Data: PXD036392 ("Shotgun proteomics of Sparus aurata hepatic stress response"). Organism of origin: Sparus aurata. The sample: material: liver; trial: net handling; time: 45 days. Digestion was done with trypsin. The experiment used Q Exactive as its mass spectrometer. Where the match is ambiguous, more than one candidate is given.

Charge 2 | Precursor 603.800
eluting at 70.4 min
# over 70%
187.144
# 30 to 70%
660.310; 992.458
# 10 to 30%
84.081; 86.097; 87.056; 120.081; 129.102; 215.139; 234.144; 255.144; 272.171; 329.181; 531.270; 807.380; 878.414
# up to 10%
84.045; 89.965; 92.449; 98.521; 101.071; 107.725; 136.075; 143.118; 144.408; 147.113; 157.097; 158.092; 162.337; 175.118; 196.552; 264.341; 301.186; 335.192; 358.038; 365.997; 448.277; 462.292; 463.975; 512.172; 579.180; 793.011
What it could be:
1) TLNAFEQMPR [99%]
Mods: none
Calculated monoisotopic mass: 1205.5863 Da
Share of listed intensity explained: 69%
Backbone bonds with an ion: 7 of 9
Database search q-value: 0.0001
Protein: Amine oxidase (AOC3, A0A671UNM2)
Residues: 255-264
Taxon: Sparus aurata
Order not fixed by the main ion series: T1-L2, Q7-M8
Peak assignments: 84.045 [immonium E-H2O] | 86.097 [immonium L/I] | 87.056 [immonium N] | 101.071 [immonium Q] | 120.081 [immonium F] | 158.092 [y1-NH3] | 175.118 [y1] | 187.144 [a2] | 215.139 [b2] | 255.144 [y2-NH3] | 272.171 [y2] | 301.186 [a3] | 329.181 [b3] | 531.270 [y4] | 660.310 [y5] | 807.380 [y6] | 878.414 [y7] | 992.458 [y8]